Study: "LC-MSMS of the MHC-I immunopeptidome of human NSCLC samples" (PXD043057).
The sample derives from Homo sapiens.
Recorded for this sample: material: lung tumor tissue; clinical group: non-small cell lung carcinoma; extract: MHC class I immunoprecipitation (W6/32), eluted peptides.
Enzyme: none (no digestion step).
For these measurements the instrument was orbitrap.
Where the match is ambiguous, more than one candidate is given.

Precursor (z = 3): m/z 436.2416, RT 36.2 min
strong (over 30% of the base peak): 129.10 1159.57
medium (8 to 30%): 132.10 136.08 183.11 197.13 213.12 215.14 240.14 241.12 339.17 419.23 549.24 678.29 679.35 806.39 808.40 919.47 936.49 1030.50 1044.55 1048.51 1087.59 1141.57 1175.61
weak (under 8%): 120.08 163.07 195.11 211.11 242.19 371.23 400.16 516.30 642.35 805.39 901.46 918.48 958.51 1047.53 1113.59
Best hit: KELKEYRNNL
Posterior probability: 0.99
Modified residues: none | Calculated mass: 1305.7041 Da | Mass error: -0.9 ppm | Matched intensity: 27% | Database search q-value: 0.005 | Protein match: PSME3-interacting protein (PSME3IP1, Q9GZU8) | Protein's organism: Homo sapiens
Peak labels:
ion	m/z
y1+	132.10
imm. Y	136.08
b2-H2O+	240.14
b2-NH3+	241.12
b3+	371.23
y5+	679.35
y6+	808.40
y7-H2O+	918.48
y7-NH3+	919.47
y7+	936.49
b8-NH3+	1044.55